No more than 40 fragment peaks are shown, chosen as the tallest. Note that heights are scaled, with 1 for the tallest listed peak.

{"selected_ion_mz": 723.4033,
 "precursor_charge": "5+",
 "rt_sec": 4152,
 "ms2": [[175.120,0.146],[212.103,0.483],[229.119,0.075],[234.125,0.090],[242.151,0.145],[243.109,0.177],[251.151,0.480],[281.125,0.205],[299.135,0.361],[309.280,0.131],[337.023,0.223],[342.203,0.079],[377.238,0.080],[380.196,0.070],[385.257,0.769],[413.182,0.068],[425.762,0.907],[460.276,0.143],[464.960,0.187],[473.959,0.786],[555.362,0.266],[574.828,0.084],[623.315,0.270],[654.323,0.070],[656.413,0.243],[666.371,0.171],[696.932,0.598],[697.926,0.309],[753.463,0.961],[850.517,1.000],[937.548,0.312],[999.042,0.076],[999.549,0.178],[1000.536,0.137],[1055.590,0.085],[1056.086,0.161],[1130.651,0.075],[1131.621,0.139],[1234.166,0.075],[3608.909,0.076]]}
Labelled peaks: 175.120: y1 | 212.103: internal-NP | 229.119: internal-ID | 242.151: internal-LQ | 243.109: internal-QN | 251.151: b2 | 281.125: internal-PNS-H2O | 299.135: internal-PNS | 342.203: internal-LLD | 377.238: y7²⁺ | 380.196: b3 | 385.257: y3 | 413.182: internal-NPNS | 425.762: y8²⁺ | 460.276: y9-H2O²⁺ | 555.362: y5 | 574.828: y11²⁺ | 656.413: y6 | 666.371: b17³⁺ | 753.463: y7 | 850.517: y8 | 937.548: y9 | 999.042: b17²⁺ | 999.549: b17²⁺ iso1 | 1000.536: b8 | 1055.590: b18²⁺ | 1056.086: b18²⁺ iso1 | 1130.651: y11-H2O | 1131.621: y11-NH3
Putative peptide: IHELQEHIDDKIALLLDLLQNPNSPPTGIPLR (90%)
Modifications: none
Error: +3.5 ppm
Backbone bonds with an ion: 13 of 31
Protein: ATPase PAAT (PAAT, Q9H8K7)
Protein positions: 401-432
Organism: Homo sapiens

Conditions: Source organism: Homo sapiens. Cleavage enzyme: trypsin. The peptide ions were fragmented by HCD.